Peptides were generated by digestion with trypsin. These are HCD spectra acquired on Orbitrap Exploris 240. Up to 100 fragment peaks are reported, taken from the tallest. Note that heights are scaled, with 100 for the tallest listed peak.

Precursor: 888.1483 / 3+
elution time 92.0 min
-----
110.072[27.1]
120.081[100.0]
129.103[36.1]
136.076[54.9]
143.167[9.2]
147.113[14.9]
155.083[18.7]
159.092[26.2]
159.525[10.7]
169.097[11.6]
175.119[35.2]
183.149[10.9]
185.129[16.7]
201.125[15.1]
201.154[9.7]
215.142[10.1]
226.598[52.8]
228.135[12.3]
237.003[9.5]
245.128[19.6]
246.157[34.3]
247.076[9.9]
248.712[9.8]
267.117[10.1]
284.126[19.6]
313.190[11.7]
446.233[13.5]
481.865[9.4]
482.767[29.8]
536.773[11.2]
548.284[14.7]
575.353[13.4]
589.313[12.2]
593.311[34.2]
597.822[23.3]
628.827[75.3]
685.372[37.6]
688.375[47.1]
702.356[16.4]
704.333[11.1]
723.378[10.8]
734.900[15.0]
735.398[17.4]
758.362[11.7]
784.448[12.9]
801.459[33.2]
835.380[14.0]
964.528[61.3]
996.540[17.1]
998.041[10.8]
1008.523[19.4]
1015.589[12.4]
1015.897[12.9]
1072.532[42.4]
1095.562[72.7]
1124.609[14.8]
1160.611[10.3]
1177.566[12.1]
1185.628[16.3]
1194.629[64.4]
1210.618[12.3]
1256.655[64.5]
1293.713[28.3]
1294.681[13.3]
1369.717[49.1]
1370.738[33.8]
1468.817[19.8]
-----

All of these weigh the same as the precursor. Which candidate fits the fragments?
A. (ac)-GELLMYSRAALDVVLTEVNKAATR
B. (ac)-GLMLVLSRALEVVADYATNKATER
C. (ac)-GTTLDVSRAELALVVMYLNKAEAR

It's C: (ac)-GTTLDVSRAELALVVMYLNKAEAR. The b and y ion matches total 1 for A, 1 for B and 24 for C.

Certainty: very high
Fragment matches:
175.119: y1
246.157: y2
446.233: y4
688.375: y6
801.459: y7
964.528: y8
482.767: y8++
1095.562: y9
548.284: y9++
1194.629: y10
597.822: y10++
1293.713: y11
1124.609: y20++
1072.532: b10
536.773: b10++
1185.628: b11
593.311: b11++
1256.655: b12
628.827: b12++
1369.717: b13
685.372: b13++
1468.817: b14
734.900: b14++
784.448: b15++
589.313: y10-NH3++
284.126: b3-H2O
185.129: LA internal
215.142: TL internal
228.135: LN internal
136.076: imm Y
735.398: b14++ M+1